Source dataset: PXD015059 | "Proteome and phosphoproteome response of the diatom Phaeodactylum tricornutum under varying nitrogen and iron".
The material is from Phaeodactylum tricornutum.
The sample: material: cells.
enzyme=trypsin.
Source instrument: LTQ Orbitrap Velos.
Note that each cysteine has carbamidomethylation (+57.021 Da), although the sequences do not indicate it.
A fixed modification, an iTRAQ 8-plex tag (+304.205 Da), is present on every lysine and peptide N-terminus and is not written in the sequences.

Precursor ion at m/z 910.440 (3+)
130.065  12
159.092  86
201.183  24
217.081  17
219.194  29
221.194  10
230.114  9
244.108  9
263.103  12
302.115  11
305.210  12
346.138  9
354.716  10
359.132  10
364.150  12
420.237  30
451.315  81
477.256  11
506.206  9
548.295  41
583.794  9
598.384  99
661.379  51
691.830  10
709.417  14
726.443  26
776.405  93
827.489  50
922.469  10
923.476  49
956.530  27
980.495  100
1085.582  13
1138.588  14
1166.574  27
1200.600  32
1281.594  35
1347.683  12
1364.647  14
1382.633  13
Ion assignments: 159.09 imm(W) | 217.08 int(DT) | 230.11 int(TQ) | 244.11 int(GW) | 263.10 int(DF) | 305.21 intact tag | 346.14 int(DTF-H2O) | 359.13 int(GWD) | 364.15 int(DTF) | 420.24 b1 | 451.32 y1 | 477.26 b2 | 548.30 b3 | 598.38 y2 | 661.38 b4 | 709.42 y3-NH3 | 726.44 y3 | 776.41 b5 | 827.49 y4 | 923.48 b6 | 956.53 y5 | 980.50 b7 | 1085.58 y6 | 1166.57 b8 | 1200.60 y7 | 1281.59 b9 | 1364.65 b10-H2O
Assignment: N(+0.98)GAIDFGWDTFDEETQFK - confident, 99%
Mods: deamidation on N1
Elemental formula: C110[13C]14H177N27[15N]2O40
Calculated mass: 2728.3118 Da
Observed mass: 2728.298 Da